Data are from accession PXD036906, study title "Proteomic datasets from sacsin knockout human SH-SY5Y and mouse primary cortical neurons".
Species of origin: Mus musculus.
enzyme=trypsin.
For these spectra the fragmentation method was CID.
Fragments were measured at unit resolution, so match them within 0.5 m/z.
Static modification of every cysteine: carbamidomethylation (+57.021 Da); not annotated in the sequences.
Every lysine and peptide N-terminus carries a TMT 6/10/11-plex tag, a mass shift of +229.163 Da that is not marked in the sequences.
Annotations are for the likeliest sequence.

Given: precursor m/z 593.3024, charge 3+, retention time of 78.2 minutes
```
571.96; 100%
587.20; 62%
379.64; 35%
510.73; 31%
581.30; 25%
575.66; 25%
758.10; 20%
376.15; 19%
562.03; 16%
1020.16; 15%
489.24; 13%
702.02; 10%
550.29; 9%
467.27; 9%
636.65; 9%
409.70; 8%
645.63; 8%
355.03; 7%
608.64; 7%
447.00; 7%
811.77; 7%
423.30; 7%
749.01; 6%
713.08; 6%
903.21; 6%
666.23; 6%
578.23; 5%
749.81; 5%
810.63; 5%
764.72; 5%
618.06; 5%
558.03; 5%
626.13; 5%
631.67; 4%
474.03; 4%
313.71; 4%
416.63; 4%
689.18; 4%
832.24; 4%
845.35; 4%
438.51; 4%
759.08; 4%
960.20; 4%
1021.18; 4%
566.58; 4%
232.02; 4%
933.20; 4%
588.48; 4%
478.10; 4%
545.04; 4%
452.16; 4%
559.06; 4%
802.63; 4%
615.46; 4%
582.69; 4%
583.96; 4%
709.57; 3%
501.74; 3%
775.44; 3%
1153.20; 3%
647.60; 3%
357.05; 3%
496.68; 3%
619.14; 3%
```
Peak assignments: 232.02 [y(2)]; 447.00 [y(4)]; 562.03 [y(5)]; 758.10 [y(7)]; 379.64 [y(7)^2]; 845.35 [y(8)]; 960.20 [y(9)]; 618.06 [b(3)]; 689.18 [b(4)]; 409.70 [b(5)^2]; 933.20 [b(6)]; 467.27 [b(6)^2]; 1020.16 [b(7)]; 510.73 [b(7)^2]; 608.64 [b(9)^2]; 666.23 [b(10)^2]; 550.29 [b(8)-H2O^2]; 571.96 [y(11)-H2O^2 or y(11)-NH3^2]; 587.20 [prec-H2O^3]; 759.08 [y(7) 13C]; 1021.18 [b(7) 13C]
Assignment: LFQAEDSPVDSQGR, almost certain
Modifications: only the fixed ones
Calculated monoisotopic mass: 1776.8845 Da
Precursor error: +0.5 ppm
Explained intensity: 57%
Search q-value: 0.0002
Protein match: Importin-13 (Ipo13, Q8K0C1)
Position in protein: 149-162
Precursor neutral mass: 1776.885 Da
Residues whose order the peaks leave open: L1-Q3, P8-V9, S11-Q12, G13-R14